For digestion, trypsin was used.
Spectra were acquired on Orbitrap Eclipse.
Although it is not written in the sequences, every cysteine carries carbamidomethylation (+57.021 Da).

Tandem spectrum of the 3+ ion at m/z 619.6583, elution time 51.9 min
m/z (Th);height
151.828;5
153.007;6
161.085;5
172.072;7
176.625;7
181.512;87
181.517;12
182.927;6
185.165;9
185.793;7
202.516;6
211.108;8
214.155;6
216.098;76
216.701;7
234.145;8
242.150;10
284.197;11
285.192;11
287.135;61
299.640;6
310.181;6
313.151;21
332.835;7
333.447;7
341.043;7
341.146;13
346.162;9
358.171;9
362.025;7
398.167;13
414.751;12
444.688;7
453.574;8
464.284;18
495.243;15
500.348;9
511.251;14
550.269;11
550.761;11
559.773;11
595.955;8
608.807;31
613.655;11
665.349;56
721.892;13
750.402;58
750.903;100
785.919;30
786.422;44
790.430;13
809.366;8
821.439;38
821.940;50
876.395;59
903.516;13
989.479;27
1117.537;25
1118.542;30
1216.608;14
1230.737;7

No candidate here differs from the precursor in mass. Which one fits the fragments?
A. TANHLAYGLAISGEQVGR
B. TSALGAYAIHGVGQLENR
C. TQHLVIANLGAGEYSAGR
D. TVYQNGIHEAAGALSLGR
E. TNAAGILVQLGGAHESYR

Best fit: E
Series b and y, matched ions: 2 for A, 0 for B, 0 for C, 0 for D and 15 for E.

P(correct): 99%
Fragment assignments: y14^2+ iso1 (750.90), b2 (216.10), b3 (287.14), y8 (876.40), y14^2+ (750.40), y12^2+ (665.35), y16^2+ iso1 (821.94), y15^2+ iso1 (786.42), y16^2+ (821.44), y11^2+ (608.81), y10 iso1 (1118.54), y15^2+ (785.92), y9 (989.48), y10 (1117.54), y9^2+ (495.24), b6-17 (511.25), y11 (1216.61), y13^2+ (721.89), b4-17 (341.15), b5-17 (398.17), y10-18^2+ (550.27), y10-17^2+ (550.76), int GIL (284.20), parent-18^3+ (613.66), int QL (242.15), b4 (358.17), y5^2+ (346.16), int QL-28 (214.16)